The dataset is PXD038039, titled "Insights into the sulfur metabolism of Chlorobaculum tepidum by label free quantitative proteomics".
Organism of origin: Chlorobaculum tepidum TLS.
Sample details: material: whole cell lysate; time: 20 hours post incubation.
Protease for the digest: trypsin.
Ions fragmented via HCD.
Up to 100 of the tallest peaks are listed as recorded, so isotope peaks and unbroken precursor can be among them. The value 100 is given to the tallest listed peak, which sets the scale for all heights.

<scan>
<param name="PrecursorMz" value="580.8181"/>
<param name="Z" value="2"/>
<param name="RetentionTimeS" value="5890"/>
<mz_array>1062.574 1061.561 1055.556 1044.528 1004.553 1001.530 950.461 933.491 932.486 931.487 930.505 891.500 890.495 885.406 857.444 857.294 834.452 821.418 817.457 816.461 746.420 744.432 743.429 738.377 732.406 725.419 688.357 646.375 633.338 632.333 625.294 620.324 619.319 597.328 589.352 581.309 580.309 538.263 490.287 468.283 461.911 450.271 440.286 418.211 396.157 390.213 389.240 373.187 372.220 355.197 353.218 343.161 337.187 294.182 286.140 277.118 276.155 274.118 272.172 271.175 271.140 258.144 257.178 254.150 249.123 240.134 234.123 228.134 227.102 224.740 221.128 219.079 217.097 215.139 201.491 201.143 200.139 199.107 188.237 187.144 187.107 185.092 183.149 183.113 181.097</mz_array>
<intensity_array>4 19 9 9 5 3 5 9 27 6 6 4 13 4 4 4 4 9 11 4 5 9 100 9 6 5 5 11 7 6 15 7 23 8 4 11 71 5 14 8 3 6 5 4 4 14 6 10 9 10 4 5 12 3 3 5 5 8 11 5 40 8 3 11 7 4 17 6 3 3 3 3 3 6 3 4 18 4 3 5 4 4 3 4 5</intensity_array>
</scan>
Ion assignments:
276.155	y2
389.240	y3
490.287	y4
589.352	y5
646.375	y6
743.429	y7
372.220	y7 2+
890.495	y8
1061.561	y10
271.140	b3
418.211	b4
258.144	y2-H2O
725.419	y7-H2O
1044.528	y10-NH3
390.213	a4
254.150	internal PGV
355.197	internal PGVT
468.283	internal PGVTI
597.328	internal PGVTIE
744.432	y7 isotope
891.500	y8 isotope
1062.574	y10 isotope
Call: VGNFPGVTIEK, confident
Modified residues: none
Elemental formula: C53H85N13O16
Monoisotopic mass: 1159.6237 Da
Precursor mass error: -1.8 ppm
Share of listed intensity explained: 40%
Protein: Ferrous iron transport protein B (feoB-2, Q8KGB2)
Location: 33-43
Species: Chlorobaculum tepidum
Observed mass: 1159.622 Da
Order not fixed by the main ion series: G2-N3, E10-K11
Probable second peptide in the scan: NLDAIEQSIR (2+), giving b2 228.134, b3 343.161, y5 632.333, y7 816.461, y8 931.487